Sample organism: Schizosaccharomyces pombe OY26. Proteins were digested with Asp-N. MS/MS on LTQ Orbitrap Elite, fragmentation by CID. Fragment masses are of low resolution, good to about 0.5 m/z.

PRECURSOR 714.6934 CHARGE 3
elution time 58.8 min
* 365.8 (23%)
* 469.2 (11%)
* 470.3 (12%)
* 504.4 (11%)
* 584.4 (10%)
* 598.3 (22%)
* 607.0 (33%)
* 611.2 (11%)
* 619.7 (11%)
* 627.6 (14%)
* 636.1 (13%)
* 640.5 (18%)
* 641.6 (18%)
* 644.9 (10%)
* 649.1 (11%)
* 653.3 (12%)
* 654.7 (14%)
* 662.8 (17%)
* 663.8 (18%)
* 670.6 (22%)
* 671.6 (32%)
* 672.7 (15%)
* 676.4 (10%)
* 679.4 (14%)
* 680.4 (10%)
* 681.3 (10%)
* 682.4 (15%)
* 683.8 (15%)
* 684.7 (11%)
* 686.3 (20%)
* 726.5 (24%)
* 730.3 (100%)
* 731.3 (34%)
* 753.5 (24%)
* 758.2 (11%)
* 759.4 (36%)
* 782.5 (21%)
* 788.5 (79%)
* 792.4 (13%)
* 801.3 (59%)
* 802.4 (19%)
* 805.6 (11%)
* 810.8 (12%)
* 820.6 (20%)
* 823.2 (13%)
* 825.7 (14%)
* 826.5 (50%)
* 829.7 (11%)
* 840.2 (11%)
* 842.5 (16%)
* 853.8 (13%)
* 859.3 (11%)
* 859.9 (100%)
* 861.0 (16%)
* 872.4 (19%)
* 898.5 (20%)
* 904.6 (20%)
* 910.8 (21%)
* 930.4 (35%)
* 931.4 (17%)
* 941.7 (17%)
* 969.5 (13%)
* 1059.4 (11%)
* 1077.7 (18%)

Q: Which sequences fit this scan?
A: SGIKIQVNENEEAPETAANK (99%)

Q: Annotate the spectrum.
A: y7 (730.3) | y8 (801.3) | y9 (930.4) | y7 iso1 (731.3) | b11(2+) (607.0) | b12(2+) (671.6) | b7 (726.5) | y7(2+) (365.8) | y8 iso1 (802.4) | y9 iso1 (931.4) | b18(2+) (941.7) | b9 (969.5) | y5 (504.4) | y10 (1059.4) | y14(2+) (758.2)

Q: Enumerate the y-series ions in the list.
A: y5, y7, y8, y9, y10 and y14.